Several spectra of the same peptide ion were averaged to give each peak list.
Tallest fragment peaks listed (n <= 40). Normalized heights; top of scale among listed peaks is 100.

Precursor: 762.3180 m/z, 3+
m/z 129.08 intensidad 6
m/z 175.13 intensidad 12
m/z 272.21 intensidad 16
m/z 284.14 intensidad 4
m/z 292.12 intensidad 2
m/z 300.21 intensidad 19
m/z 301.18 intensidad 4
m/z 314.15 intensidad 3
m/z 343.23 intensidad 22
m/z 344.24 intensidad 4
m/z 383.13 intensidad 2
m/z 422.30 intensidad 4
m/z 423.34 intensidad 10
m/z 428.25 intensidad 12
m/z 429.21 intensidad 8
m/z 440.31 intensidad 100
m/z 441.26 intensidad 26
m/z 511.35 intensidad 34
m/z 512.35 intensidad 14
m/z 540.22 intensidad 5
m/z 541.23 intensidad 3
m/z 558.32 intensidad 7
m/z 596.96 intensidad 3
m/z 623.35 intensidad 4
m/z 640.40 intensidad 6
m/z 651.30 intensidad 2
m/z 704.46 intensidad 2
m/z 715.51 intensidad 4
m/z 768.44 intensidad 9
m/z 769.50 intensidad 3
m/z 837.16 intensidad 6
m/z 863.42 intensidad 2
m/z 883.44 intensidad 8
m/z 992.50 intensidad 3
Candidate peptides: {"IWQYGDVES(+79.97)DEDEQAPPAR": "favoured", "IWQY(+79.97)GDVESDEDEQAPPAR": "outside chance"}
These differ only in where the modification sits.
Identified fragments for the first candidate: y1 175.13, a2 272.21, b2 300.21, y3 343.23, y4-H2O 422.30, y4-NH3 423.34, b3 428.25, y4 440.31, y4 M+1 441.26, y5 511.35, y5 M+1 512.35, y7 768.44, y7 M+1 769.50, y8 883.44

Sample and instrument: Sample origin: Zea mays. Fragmentation by HCD. Fragment m/z values are accurate only to about 0.5.